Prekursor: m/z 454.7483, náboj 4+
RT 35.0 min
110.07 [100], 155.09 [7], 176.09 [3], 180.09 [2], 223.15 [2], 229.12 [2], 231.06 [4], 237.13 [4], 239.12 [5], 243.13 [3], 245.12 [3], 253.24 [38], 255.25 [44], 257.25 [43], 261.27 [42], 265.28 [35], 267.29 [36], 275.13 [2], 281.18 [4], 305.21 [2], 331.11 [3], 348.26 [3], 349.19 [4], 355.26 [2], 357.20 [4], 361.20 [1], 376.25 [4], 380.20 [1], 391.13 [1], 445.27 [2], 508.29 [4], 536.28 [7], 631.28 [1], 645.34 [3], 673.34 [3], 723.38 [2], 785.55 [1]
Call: [+304.2071]-AC[+57.0215]HQLHQEGK[+304.2071] [90%]
Modified residues: a TMTpro tag on the N-terminus, carbamidomethylation on C2 and a TMTpro tag on K10
Chemical formula: C65[13C]14H128N20[15N]4O22S
Calculated monoisotopic mass: 1814.9707 Da
Backbone bonds with an ion: 4 of 9
Stretches of unproven order: L5-K10
Assignments: [(110.07, "immonium H"), (305.21, "intact tag"), (348.26, "a1"), (376.25, "b1"), (508.29, "y6(2+)"), (536.28, "b2"), (645.34, "a3"), (673.34, "b3")]

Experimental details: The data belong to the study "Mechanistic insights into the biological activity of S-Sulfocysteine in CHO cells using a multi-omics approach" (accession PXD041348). Origin (species): Cricetulus griseus. The sample: run type: fraction series; strain: CHO-K1 GS; material: cells; extract: tryptic peptides, high pH reversed-phase fraction; fraction: fraction 3. The enzyme used for digestion was trypsin. The experiment used timsTOF Pro as its mass spectrometer.